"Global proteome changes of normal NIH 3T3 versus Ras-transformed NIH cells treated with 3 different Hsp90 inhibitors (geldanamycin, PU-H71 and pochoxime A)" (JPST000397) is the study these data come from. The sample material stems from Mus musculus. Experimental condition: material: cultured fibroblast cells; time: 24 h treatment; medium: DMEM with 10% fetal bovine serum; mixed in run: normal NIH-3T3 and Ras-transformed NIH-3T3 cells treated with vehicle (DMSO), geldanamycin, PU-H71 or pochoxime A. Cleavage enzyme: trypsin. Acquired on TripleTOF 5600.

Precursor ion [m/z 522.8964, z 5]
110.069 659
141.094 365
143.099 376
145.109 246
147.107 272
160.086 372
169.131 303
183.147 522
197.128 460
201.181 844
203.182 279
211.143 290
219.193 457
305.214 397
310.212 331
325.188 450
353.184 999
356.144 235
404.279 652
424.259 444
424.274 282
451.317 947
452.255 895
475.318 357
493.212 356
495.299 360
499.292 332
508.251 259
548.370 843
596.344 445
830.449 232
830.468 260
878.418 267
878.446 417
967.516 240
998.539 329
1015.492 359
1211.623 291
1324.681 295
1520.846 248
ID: (+304.21)-VAPEEHPM(+15.99)LLTEAPLNPK(+304.21)
P(correct): 90%
Runners-up: nothing close
Modified residues: an iTRAQ 8-plex tag on the N-terminus, oxidation on M8 and an iTRAQ 8-plex tag on K18
Molecular formula: C103[13C]14H192N28[15N]2O34S
Calculated mass: 2609.4348 Da
Precursor error: +4.1 ppm
Intensity explained: 33%
Bonds covered: 8 of 17
From protein: Actin, cytoplasmic 1 (Actb, Q3UBP6)
Protein positions: 96-113
Peak identities:
110.07 immonium H
305.21 whole tag
325.19 int. PLN
356.14 int. PEE
404.28 b1
451.32 y1
475.32 b2
548.37 y2
830.45 b5
967.52 b6
1211.62 b8
1324.68 b9